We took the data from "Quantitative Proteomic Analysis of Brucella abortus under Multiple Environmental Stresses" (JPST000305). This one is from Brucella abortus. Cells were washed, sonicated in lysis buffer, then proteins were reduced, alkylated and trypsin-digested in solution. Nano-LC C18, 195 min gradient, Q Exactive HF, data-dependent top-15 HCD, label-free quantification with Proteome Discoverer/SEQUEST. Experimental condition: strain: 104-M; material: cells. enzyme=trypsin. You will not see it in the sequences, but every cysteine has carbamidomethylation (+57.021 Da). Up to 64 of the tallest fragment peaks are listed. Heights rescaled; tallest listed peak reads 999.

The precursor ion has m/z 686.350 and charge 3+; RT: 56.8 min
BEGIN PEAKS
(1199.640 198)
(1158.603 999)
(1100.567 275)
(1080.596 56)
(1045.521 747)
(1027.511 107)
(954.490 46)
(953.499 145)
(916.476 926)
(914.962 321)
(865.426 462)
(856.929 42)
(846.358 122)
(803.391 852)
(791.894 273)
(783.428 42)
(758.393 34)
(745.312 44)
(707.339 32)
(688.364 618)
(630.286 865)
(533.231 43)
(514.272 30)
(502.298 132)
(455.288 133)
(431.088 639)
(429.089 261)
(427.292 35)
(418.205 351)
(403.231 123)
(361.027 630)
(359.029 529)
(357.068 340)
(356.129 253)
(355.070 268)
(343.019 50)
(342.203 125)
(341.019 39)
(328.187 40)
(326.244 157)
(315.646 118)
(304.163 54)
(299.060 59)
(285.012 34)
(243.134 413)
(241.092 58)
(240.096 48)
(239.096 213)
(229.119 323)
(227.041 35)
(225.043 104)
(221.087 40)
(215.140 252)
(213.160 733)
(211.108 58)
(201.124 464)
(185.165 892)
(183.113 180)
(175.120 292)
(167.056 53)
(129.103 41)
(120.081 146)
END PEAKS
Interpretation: EVVFGIRPEALTDPDGADR - almost certain, 99%
Calculated mass: 2056.0225 Da
Cleavages seen: 9 of 18
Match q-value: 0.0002
Protein's organism: Brucella abortus
Stretches of unproven order: E1-V2, G5-L11, G16-D18
Fragment annotation:
120.081 immonium F
175.120 y1
201.124 a2
211.108 b2-H2O
229.119 b2
315.646 y6^2
328.187 b3
418.205 y4
514.272 b5-H2O
533.231 y5
630.286 y6
745.312 y7
791.894 y15^2
846.358 y8
865.426 y16^2
914.962 y17^2
Apparently also in the isolation window: LVLELDGEVVER, charge 2, m/z 685.88; its peaks: b2 213.160, y2 304.163, b3 326.244, y3 403.231, b4 455.288, y4 502.298, y6 688.364, y7 803.391, y8 916.476, y9 1045.521, y10 1158.603